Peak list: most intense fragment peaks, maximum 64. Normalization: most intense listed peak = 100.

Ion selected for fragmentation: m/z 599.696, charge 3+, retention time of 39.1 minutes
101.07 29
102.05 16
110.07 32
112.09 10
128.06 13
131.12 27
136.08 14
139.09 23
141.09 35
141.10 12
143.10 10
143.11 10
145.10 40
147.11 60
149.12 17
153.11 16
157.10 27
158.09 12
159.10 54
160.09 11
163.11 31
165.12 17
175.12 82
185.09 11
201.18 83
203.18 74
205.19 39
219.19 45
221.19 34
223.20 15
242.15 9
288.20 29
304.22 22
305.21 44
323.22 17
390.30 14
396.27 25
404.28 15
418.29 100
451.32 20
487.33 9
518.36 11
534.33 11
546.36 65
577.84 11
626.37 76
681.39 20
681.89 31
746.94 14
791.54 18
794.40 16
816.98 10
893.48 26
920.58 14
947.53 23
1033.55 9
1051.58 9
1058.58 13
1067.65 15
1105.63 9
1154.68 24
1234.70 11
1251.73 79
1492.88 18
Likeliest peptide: [iTRAQ8plex]-LQPSFEALK[iTRAQ8plex]R
Match confidence: 0.99
Could also be: none close
Modifications: an iTRAQ 8-plex tag on the N-terminus and an iTRAQ 8-plex tag on K9
Chemical formula: C68[13C]14H137N21[15N]2O21
Matched intensity: 41%
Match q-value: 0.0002
Observed mass: 1796.066 Da
Order taken from the database: A7-K9
Peak labels:
* 101.07 = imm Q
* 102.05 = imm E
* 112.09 = imm R-NH3
* 158.09 = y1-NH3
* 175.12 = y1
* 305.21 = whole tag
* 390.30 = a1
* 396.27 = y4^2
* 418.29 = b1
* 518.36 = a2
* 534.33 = y6^2
* 546.36 = b2
* 577.84 = y7^2
* 626.37 = y8^2
* 681.39 = y9-H2O^2
* 681.89 = y9-NH3^2
* 791.54 = y4
* 920.58 = y5
* 1067.65 = y6
* 1154.68 = y7
* 1234.70 = y8-NH3
* 1251.73 = y8

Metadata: The biological material was derived from Capra hircus. Sample details: strain: Anhui white goat; material: ovary; itraq mix: prepubertal and pubertal ovaries. Digestion enzyme: trypsin. Instrument for these spectra: Q Exactive HF.